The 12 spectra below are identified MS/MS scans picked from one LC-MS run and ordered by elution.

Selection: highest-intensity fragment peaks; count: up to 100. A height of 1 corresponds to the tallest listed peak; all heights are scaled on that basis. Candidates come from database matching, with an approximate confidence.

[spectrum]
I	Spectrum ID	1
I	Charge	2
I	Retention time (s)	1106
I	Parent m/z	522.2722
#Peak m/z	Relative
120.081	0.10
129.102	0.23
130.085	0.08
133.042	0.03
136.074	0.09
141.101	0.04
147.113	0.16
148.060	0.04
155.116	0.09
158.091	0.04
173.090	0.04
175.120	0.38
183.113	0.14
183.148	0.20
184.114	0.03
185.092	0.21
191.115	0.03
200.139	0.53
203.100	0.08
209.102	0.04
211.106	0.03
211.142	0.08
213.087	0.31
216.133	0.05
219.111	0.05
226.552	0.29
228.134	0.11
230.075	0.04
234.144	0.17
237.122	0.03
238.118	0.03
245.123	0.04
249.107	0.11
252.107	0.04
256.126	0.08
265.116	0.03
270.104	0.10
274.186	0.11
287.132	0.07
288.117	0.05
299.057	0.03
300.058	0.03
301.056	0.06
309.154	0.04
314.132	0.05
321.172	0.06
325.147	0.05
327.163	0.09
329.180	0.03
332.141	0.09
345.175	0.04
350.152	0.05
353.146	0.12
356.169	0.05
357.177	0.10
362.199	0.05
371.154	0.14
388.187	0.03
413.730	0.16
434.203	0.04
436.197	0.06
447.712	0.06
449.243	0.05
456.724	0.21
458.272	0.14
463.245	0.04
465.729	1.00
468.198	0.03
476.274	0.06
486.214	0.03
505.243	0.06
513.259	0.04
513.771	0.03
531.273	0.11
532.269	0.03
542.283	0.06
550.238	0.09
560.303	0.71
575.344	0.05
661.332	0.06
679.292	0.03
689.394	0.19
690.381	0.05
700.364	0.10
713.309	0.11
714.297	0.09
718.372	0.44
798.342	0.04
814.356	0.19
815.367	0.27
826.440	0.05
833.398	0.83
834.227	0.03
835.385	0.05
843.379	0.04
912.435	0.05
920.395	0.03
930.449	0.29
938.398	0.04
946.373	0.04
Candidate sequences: {"LPDGTPTQSK": "very high, 99%"}
Elemental formula: C44H74N12O17
Matched intensity: 44%
Taxon: Fervidobacterium changbaicum
Peak assignments: y1 147.113, y2 234.144, y3 362.199, y4 463.245, y5 560.303, y7 718.372, y8 833.398, y9 930.449, y9++ 465.729, b2 211.142, y1-H2O 129.102, y1-NH3 130.085, y2-H2O 216.133, y3-NH3 345.175, y7-H2O 700.364, y9-H2O 912.435, y9-H2O++ 456.724, a2 183.148, internal-PTQ-H2O 309.154, internal-PTQ 327.163, internal-GTPT 357.177, internal-PDGT 371.154

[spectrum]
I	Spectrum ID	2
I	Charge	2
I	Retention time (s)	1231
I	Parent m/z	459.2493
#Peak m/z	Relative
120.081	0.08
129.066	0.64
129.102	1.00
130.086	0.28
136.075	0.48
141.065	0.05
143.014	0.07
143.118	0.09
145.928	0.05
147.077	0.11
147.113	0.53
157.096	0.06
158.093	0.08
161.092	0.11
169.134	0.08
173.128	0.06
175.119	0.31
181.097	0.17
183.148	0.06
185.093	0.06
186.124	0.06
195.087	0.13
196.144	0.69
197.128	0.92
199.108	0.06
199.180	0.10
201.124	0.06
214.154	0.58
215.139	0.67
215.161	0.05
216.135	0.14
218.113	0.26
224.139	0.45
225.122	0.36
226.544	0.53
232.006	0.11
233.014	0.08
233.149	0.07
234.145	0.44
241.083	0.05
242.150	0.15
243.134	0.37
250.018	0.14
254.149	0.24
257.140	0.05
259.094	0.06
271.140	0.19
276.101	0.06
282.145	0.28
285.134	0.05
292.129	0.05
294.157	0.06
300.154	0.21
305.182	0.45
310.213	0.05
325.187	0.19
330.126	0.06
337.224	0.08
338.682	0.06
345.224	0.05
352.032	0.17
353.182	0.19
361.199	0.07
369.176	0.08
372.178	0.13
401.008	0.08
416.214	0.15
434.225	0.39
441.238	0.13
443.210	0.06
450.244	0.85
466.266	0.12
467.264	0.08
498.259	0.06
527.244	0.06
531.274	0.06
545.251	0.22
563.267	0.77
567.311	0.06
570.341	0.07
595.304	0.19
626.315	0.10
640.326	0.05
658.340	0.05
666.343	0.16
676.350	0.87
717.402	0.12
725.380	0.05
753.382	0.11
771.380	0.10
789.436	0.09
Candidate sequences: {"QIIEEASK": "very high, 99%"}
Elemental formula: C39H68N10O15
Matched intensity: 53%
Taxon: Fervidobacterium changbaicum
Peak assignments: y1 147.113, y2 234.145, y3 305.182, y4 434.225, y5 563.267, y6 676.350, y6++ 338.682, y7 789.436, b2 242.150, y1-H2O 129.102, y1-NH3 130.086, y2-H2O 216.135, y4-H2O 416.214, y5-H2O 545.251, y6-H2O 658.340, b2-H2O 224.139, b2-NH3 225.122, b3-H2O 337.224, b4-H2O 466.266, b5-H2O 595.304, b6-H2O 666.343, b7-H2O 753.382, a2 214.154, p-H2O++ 450.244, internal-IE-CO 215.139, internal-EE-H2O 241.083, internal-IE 243.134, internal-EE 259.094, internal-IEE 372.178, internal-IEEA 443.210

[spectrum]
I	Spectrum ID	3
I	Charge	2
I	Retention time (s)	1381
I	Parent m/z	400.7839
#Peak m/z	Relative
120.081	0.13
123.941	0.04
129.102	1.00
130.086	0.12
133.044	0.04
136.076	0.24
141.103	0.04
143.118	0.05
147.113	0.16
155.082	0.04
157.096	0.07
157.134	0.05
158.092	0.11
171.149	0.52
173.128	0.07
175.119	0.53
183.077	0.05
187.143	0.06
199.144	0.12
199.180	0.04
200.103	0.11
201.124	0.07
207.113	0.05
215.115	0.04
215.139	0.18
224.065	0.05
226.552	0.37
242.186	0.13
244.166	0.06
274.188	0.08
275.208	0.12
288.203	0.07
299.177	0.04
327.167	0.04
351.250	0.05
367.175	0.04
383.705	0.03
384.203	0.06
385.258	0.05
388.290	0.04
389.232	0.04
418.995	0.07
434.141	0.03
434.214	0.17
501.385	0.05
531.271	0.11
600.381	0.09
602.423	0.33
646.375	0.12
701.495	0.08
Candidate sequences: {"VVTLLKK": "very high, 99%"}
Elemental formula: C38H73N9O9
Matched intensity: 41%
Taxon: Fervidobacterium changbaicum
Peak assignments: y1 147.113, y2 275.208, y3 388.290, y5 602.423, y6 701.495, y6++ 351.250, b2 199.144, y1-H2O 129.102, y1-NH3 130.086, a2 171.149

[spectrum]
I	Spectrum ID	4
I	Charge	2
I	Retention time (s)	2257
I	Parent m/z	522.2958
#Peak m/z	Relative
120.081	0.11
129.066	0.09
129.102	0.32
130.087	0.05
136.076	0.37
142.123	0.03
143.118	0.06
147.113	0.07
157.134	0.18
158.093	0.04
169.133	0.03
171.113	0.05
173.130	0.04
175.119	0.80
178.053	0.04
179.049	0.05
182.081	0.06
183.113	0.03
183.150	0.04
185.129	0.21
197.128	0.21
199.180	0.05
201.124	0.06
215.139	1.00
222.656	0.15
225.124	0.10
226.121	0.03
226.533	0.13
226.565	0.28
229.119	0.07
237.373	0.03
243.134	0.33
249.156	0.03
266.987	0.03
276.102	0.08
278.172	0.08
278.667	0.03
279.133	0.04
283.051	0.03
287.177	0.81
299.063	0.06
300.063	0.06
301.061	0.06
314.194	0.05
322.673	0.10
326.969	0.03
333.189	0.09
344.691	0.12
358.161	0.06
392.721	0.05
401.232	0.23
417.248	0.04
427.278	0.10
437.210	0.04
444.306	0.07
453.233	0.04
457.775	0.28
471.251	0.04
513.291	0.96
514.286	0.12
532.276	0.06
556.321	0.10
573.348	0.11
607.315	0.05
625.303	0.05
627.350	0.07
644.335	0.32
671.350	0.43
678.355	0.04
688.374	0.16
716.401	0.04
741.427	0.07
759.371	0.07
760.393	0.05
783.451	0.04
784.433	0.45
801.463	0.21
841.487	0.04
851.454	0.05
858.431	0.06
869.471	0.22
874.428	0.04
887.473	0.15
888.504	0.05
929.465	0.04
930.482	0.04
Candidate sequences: {"EIIDEIRR": "very high, 99%"}
Elemental formula: C44H78N14O15
Matched intensity: 59%
Taxon: Fervidobacterium changbaicum
Peak assignments: y1 175.119, y3 444.306, y4 573.348, y4++ 287.177, y5 688.374, y5++ 344.691, y6 801.463, y6++ 401.232, y7++ 457.775, b2 243.134, b7 869.471, y1-NH3 158.093, y2-NH3 314.194, y3-NH3 427.278, y4-NH3 556.321, y4-H2O++ 278.172, y4-NH3++ 278.667, y5-NH3 671.350, y6-H2O 783.451, y6-NH3 784.433, y6-NH3++ 392.721, b2-H2O 225.124, b4-H2O 453.233, a2 215.139, p-H2O++ 513.291, internal-ID-CO 201.124, internal-ID 229.119, internal-IDE 358.161

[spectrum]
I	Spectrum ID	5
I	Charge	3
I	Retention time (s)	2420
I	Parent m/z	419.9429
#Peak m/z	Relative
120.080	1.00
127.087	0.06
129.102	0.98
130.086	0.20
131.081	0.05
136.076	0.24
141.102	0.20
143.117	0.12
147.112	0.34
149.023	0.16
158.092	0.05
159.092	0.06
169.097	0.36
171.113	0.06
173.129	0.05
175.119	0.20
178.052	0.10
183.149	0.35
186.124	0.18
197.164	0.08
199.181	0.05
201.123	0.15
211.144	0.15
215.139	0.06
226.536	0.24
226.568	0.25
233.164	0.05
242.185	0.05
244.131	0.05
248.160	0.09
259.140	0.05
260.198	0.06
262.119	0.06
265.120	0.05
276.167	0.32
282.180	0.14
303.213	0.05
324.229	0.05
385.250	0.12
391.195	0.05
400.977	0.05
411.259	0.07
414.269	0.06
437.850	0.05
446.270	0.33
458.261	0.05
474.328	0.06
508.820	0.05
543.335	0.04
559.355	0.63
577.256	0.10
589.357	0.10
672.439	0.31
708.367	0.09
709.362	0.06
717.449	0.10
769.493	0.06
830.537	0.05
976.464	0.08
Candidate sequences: {"KLSVIKDTILK": "high, 90%"}
Elemental formula: C58H108N14O16
Matched intensity: 23%
Taxon: Fervidobacterium changbaicum
Peak assignments: y1 147.112, y2 260.198, y4 474.328, y5 589.357, y6 717.449, y7 830.537, y9++ 508.820, b2 242.185, y1-H2O 129.102, y1-NH3 130.086, b4-NH3 411.259, p-NH3+++ 414.269

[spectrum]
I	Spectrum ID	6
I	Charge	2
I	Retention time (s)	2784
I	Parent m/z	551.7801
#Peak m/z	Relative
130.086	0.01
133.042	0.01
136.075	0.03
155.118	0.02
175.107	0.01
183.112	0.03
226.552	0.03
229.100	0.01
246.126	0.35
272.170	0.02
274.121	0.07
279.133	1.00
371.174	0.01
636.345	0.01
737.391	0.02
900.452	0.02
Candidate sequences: {"TTYTFNVTR": "high, 90%"}
Elemental formula: C49H75N13O16
Matched intensity: 6%
Taxon: Fervidobacterium changbaicum
Peak assignments: y5 636.345, y6 737.391, y7 900.452, a2 175.107, Imm-Y 136.075

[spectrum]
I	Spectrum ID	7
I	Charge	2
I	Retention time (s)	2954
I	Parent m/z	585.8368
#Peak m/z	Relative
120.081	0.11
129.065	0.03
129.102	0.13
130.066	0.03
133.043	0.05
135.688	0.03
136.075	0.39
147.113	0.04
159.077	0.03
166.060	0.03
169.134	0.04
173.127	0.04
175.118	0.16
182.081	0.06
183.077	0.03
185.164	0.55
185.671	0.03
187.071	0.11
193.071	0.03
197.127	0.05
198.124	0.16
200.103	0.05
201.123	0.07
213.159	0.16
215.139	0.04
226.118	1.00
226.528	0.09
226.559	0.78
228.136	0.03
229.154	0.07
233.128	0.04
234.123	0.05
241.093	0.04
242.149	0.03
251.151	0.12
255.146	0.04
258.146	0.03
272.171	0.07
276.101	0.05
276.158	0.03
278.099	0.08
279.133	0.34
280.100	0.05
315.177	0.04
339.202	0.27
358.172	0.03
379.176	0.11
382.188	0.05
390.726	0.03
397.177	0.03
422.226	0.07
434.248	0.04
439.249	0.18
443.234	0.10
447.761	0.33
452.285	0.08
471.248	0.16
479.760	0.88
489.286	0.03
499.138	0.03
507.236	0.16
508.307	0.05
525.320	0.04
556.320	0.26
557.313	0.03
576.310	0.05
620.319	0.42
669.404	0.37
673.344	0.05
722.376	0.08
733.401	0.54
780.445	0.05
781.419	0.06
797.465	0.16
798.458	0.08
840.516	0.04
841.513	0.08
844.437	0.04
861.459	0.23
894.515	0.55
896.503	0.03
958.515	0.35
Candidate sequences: {"IVPQIIQGM(+15.99)R": "very high, 99%"}
Elemental formula: C51H91N15O14S
Matched intensity: 51%
Taxon: Fervidobacterium changbaicum
Peak assignments: y1 175.118, y3 379.176, y4 507.236, y5 620.319, y6 733.401, y7 861.459, y8 958.515, y8++ 479.760, b2 213.159, y3-CH4SO 315.177, y4-CH4SO 443.234, y5-CH4SO 556.320, y6-CH4SO 669.404, y7-CH4SO 797.465, y7-NH3 844.437, y8-CH4SO 894.515, y8-CH4SO++ 447.761, y8-NH3++ 471.248, a2 185.164, internal-PQI 339.202, internal-PQII 452.285

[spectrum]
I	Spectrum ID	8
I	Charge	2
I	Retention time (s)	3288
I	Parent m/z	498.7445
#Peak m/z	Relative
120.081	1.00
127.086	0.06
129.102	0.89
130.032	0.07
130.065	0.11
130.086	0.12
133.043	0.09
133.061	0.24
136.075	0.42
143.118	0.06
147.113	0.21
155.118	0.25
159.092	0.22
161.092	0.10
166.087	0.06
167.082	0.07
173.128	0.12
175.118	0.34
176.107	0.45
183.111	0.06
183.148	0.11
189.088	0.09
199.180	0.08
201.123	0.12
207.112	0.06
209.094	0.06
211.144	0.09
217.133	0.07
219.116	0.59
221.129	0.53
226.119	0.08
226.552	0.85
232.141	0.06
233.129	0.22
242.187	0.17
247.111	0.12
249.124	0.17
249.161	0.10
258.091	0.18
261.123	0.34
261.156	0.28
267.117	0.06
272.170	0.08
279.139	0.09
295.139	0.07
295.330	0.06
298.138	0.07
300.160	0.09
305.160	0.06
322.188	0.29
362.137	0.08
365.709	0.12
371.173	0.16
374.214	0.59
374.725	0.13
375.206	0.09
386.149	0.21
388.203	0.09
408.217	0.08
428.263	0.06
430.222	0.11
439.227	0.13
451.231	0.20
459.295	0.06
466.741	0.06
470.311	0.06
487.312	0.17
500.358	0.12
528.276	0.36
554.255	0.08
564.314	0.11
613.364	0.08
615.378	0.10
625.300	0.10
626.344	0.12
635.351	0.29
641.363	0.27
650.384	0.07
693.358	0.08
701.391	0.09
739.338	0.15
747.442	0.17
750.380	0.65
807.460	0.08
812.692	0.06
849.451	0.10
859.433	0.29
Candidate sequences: {"M(+15.99)VDAIEFR": "very high, 99%"}
Elemental formula: C43H69N11O14S
Matched intensity: 25%
Taxon: Fervidobacterium changbaicum
Peak assignments: y1 175.118, y2 322.188, y3 451.231, y4 564.314, y5 635.351, y6 750.380, y7 849.451, b2 247.111, b3 362.137, y2-NH3 305.160, b2-CH4SO 183.111, b3-CH4SO 298.138, a2 219.116, Imm-F 120.081

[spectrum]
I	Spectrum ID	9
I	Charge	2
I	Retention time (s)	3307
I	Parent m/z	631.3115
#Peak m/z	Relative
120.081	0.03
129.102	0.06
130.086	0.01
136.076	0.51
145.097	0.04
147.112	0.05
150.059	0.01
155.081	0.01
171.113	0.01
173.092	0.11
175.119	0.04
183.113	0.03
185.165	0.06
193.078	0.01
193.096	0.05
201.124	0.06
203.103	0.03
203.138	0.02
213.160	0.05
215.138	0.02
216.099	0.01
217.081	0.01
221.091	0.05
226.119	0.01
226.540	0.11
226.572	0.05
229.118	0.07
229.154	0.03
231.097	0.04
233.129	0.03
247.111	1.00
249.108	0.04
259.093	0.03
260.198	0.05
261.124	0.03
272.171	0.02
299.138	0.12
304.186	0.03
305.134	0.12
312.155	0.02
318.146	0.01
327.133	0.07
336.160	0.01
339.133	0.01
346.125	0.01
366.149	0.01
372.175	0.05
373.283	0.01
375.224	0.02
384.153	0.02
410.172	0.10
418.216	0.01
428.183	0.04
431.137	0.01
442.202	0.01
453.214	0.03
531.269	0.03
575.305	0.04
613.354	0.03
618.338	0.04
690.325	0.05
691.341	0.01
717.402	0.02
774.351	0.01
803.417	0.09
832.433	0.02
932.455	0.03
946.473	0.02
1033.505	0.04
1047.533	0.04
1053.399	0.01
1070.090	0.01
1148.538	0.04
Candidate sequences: {"LDTELDAEDLK": "high, 90%"}
Elemental formula: C53H88N12O23
Matched intensity: 15%
Taxon: Fervidobacterium changbaicum
Peak assignments: y1 147.112, y2 260.198, y3 375.224, y5 575.305, y6 690.325, y7 803.417, y8 932.455, y9 1033.505, y10 1148.538, b2 229.118, y1-H2O 129.102, y1-NH3 130.086, b3-H2O 312.155, a2 201.124
Another precursor seems to contribute: VLTNDVGMGVVR (2+), giving y1 175.119, b2 213.160, y6 618.338, y8 832.433, y9 946.473, y10 1047.533

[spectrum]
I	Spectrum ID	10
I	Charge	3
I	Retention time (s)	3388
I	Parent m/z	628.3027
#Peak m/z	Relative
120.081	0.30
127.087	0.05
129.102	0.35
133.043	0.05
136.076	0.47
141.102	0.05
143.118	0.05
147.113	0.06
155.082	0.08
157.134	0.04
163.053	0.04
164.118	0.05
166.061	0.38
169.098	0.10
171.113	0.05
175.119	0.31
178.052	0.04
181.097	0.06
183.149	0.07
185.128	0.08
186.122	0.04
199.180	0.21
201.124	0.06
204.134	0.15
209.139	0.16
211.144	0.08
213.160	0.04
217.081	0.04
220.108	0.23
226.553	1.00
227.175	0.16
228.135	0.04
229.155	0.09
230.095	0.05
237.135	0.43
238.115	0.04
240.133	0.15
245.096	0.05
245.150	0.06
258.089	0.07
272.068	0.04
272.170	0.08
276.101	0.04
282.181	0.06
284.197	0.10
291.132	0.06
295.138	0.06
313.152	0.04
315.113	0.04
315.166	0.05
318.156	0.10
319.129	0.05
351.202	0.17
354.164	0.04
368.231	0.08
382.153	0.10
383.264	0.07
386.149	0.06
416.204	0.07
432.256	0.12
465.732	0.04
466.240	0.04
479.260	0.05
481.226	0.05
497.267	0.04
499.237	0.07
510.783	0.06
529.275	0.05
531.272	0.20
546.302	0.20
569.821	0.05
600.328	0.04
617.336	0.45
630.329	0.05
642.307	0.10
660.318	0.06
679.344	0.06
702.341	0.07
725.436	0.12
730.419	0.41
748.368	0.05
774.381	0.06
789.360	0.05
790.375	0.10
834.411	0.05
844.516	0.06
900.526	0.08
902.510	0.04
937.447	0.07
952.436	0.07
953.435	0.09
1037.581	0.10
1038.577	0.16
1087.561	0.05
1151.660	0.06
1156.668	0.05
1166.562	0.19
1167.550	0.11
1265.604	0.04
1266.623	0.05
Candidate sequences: {"VHPM(+15.99)HVGGVYYFEFGK": "very high, 99%"}
Elemental formula: C90H123N21O22S
Matched intensity: 27%
Taxon: Fervidobacterium changbaicum
Peak assignments: y1 147.113, y2 204.134, y3 351.202, y6 790.375, y7 953.435, y10 1166.562, y11 1265.604, b2 237.135, b4 481.226, b7 774.381, b8++ 416.204, b9++ 465.732, b12++ 702.341, y1-H2O 129.102, y2-H2O 186.122, a2 209.139, internal-HPM(+15.99) 382.153, Imm-F 120.081, Imm-Y 136.076
Another precursor seems to contribute: ILMKPAAPGTGIIANGTVR (3+), giving y1 175.119, b2 227.175, y4 432.256, y5 546.302, y6 617.336, b7 725.436, y7 730.419, y9 900.526, b11 1037.581

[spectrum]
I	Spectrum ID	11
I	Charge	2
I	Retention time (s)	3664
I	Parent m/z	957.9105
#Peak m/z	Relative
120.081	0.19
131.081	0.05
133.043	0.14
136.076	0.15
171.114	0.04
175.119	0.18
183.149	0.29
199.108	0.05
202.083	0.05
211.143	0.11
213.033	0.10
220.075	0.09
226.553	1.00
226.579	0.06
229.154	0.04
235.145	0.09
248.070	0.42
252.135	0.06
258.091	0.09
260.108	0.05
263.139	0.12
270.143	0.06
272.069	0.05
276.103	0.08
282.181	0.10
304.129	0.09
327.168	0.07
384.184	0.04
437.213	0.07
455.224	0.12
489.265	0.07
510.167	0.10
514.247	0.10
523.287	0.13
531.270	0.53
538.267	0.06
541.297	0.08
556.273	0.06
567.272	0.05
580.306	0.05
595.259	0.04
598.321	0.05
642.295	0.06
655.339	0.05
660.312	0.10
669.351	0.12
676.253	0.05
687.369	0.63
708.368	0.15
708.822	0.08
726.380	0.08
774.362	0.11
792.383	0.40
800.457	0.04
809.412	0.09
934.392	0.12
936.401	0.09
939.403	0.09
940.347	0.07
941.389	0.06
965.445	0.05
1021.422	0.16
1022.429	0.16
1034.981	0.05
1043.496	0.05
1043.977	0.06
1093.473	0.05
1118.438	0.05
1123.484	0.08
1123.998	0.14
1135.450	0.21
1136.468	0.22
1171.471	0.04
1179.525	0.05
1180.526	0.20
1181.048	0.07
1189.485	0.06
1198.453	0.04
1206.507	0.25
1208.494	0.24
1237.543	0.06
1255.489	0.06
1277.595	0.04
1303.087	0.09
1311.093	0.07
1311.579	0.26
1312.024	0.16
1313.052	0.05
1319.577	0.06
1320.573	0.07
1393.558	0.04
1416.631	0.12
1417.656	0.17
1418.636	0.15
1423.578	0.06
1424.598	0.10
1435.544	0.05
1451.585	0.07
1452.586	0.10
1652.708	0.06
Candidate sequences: {"YVVC(+57.02)NADEGDPGAFMNR": "high, 90%"}
Elemental formula: C80H119N23O28S2
Matched intensity: 14%
Taxon: Fervidobacterium changbaicum
Peak assignments: y1 175.119, y4 567.272, y7 792.383, y10 1093.473, y11 1208.494, b2 263.139, a2 235.145, Imm-F 120.081, Imm-C(cam) 133.043, Imm-Y 136.076

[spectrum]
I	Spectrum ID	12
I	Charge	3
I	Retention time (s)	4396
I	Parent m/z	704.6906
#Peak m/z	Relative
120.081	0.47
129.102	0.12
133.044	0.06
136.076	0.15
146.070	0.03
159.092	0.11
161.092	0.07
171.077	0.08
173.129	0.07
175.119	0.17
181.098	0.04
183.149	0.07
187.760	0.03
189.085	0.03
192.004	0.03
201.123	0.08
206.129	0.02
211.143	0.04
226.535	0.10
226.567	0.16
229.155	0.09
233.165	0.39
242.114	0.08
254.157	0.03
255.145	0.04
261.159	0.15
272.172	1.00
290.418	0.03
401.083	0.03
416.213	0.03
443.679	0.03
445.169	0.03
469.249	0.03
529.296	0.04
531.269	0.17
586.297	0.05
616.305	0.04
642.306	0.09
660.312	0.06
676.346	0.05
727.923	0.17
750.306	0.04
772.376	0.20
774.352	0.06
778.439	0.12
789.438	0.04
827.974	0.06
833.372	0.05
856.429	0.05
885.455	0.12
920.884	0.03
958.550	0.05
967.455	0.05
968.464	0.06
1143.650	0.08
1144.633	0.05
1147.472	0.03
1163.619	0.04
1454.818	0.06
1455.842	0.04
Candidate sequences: {"FIATKDIM(+15.99)YQIWQADPR": "high, 90%"}
Elemental formula: C97H146N24O27S
Matched intensity: 51%
Taxon: Fervidobacterium changbaicum
Peak assignments: y1 175.119, y2 272.172, y5 586.297, y6 772.376, y7 885.455, b2 261.159, b7 789.438, y2-NH3 255.145, a2 233.165, internal-ATKD 416.213, Imm-F 120.081, Imm-Y 136.076, Imm-W 159.092

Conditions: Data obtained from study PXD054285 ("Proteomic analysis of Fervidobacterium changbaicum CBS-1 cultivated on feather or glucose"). Species sampled: Fervidobacterium changbaicum. Enzymatic digestion was performed using trypsin. MS instrument: Orbitrap Exploris 480.